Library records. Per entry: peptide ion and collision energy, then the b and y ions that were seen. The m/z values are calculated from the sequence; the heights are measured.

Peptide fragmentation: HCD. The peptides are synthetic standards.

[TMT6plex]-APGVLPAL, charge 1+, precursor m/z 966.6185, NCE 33
-----
m/z 554.350, intensità 100 b4+
m/z 667.434, intensità 97 b5+
m/z 301.207, intensità 66 b1+
m/z 300.192, intensità 33 y3+
m/z 666.419, intensità 28 y7+
m/z 455.282, intensità 17 b3+
m/z 413.276, intensità 10 y4+
m/z 835.524, intensità 6 b7+
m/z 398.260, intensità 3 b2+
m/z 764.487, intensità 2 b6+
m/z 203.139, intensità 1 y2+
-----

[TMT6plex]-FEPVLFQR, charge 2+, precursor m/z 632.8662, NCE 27
-----
m/z 506.281, intensità 100 b2+
m/z 175.119, intensità 74 y1+
m/z 759.451, intensità 46 y6+
m/z 377.239, intensità 42 b1+
m/z 815.486, intensità 32 b5+
m/z 702.402, intensità 25 b4+
m/z 962.555, intensità 15 b6+
m/z 888.494, intensità 13 y7+
m/z 1090.613, intensità 12 b7+
m/z 303.178, intensità 7 y2+
m/z 450.246, intensità 6 y3+
m/z 563.330, intensità 5 y4+
m/z 603.334, intensità 5 b3+
-----

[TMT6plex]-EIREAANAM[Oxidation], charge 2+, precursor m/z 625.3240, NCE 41
-----
m/z 507.283, intensità 100 b7++
m/z 472.297, intensità 36 b2+
m/z 359.213, intensità 35 b1+
m/z 1013.558, intensità 32 b7+
m/z 166.053, intensità 29 y1+
m/z 542.801, intensità 26 b8++
m/z 450.261, intensità 25 b6++
m/z 899.515, intensità 23 b6+
m/z 379.224, intensità 16 b4++
m/z 414.742, intensità 15 b5++
m/z 237.090, intensità 13 y2+
m/z 628.398, intensità 4 b3+
m/z 757.441, intensità 3 b4+
m/z 1084.595, intensità 3 b8+
-----

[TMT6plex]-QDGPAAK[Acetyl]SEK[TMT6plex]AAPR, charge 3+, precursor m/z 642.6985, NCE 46
-----
m/z 473.256, intensità 100 b2+
m/z 530.277, intensità 56 b3+
m/z 358.229, intensità 41 b1+
m/z 175.119, intensità 40 y1+
m/z 272.172, intensità 36 y2+
m/z 698.367, intensità 34 b5+
m/z 727.420, intensità 24 y12++
m/z 769.404, intensità 21 b6+
m/z 414.246, intensità 19 y4+
m/z 343.209, intensità 18 y3+
m/z 386.256, intensità 15 y5++
m/z 987.578, intensità 14 y7+
m/z 771.504, intensità 9 y5+
m/z 1157.684, intensità 9 y8+
m/z 756.925, intensità 8 b10++
m/z 627.330, intensità 7 b4+
m/z 939.510, intensità 7 b7+
m/z 698.909, intensità 6 y11++
m/z 1228.721, intensità 6 y9+
m/z 579.346, intensità 5 y8++
m/z 614.864, intensità 5 y9++
m/z 1155.584, intensità 5 b9+
m/z 784.933, intensità 4 y13++
m/z 792.443, intensità 4 b11++
m/z 1026.542, intensità 4 b8+
m/z 494.293, intensità 3 y7++
m/z 900.546, intensità 3 y6+
m/z 1396.811, intensità 3 y11+
m/z 1453.832, intensità 3 y12+
m/z 450.777, intensità 2 y6++
m/z 650.383, intensità 2 y10++
m/z 1568.859, intensità 2 y13+
-----

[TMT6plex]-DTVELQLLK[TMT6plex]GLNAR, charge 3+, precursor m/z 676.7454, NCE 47
-----
m/z 674.356, intensità 100 b4+
m/z 175.119, intensità 69 y1+
m/z 345.197, intensità 67 b1+
m/z 446.245, intensità 66 b2+
m/z 545.313, intensità 53 b3+
m/z 787.440, intensità 29 b5+
m/z 530.305, intensità 26 y5+
m/z 915.498, intensità 25 b6+
m/z 246.156, intensità 15 y2+
m/z 360.199, intensità 13 y3+
m/z 473.283, intensità 11 y4+
m/z 1000.646, intensità 7 y7+
m/z 1028.583, intensità 7 b7+
m/z 1113.731, intensità 6 y8+
m/z 444.285, intensità 4 y6++
m/z 1241.789, intensità 4 y9+
m/z 557.369, intensità 3 y8++
m/z 749.966, intensità 3 b9++
m/z 778.477, intensità 3 b10++
m/z 500.827, intensità 2 y7++
m/z 677.940, intensità 2 y10++
m/z 742.462, intensità 2 y11++
m/z 842.520, intensità 2 y13++
m/z 1141.667, intensità 2 b8+
m/z 1354.873, intensità 2 y10+
m/z 1483.916, intensità 2 y11+
m/z 621.398, intensità 1 y9++
-----

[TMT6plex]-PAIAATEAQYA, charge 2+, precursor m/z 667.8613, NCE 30
-----
m/z 653.418, intensità 100 b5+
m/z 582.381, intensità 63 b4+
m/z 883.509, intensità 63 b7+
m/z 1082.604, intensità 63 b9+
m/z 253.118, intensità 61 y2+
m/z 954.546, intensità 60 b8+
m/z 754.466, intensità 37 b6+
m/z 511.344, intensità 35 b3+
m/z 381.177, intensità 5 y3+
-----

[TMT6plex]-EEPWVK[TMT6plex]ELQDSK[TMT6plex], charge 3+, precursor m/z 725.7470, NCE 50
-----
m/z 359.213, intensità 100 b1+
m/z 488.255, intensità 80 b2+
m/z 463.308, intensità 53 y2+
m/z 585.308, intensità 35 b3+
m/z 771.387, intensità 30 b4+
m/z 376.276, intensità 17 y1+
m/z 578.335, intensità 13 y3+
m/z 870.456, intensità 13 b5+
m/z 706.393, intensità 8 y4+
m/z 819.477, intensità 7 y5+
m/z 948.520, intensità 5 y6+
m/z 614.361, intensità 4 b6++
m/z 844.493, intensità 2 y10++
m/z 678.882, intensità 1 b7++
-----

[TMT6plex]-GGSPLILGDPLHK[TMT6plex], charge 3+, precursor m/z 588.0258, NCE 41
-----
m/z 641.382, intensità 100 b5+
m/z 513.335, intensità 60 y2+
m/z 376.276, intensità 56 y1+
m/z 257.171, intensità 55 y2++
m/z 431.245, intensità 42 b3+
m/z 754.466, intensità 38 b6+
m/z 723.471, intensità 36 y4+
m/z 1039.599, intensità 18 b9+
m/z 362.239, intensità 12 y4++
m/z 626.419, intensità 12 y3+
m/z 313.713, intensità 9 y3++
m/z 895.520, intensità 8 y6+
m/z 867.550, intensità 7 b7+
m/z 344.213, intensità 5 b2+
m/z 924.572, intensità 4 b8+
m/z 1008.604, intensità 4 y7+
m/z 528.298, intensità 3 b4+
m/z 287.192, intensità 2 b1+
m/z 504.806, intensità 2 y7++
m/z 838.498, intensità 2 y5+
m/z 448.264, intensità 1 y6++
-----

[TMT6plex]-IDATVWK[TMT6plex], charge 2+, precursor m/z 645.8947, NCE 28
-----
m/z 458.281, intensità 100 b2+
m/z 833.508, intensità 59 y5+
m/z 562.355, intensità 52 y2+
m/z 343.254, intensità 41 b1+
m/z 376.276, intensità 34 y1+
m/z 729.434, intensità 31 b5+
m/z 948.535, intensità 31 y6+
m/z 529.318, intensità 21 b3+
m/z 630.366, intensità 21 b4+
m/z 762.471, intensità 17 y4+
m/z 661.423, intensità 14 y3+
m/z 915.514, intensità 10 b6+
-----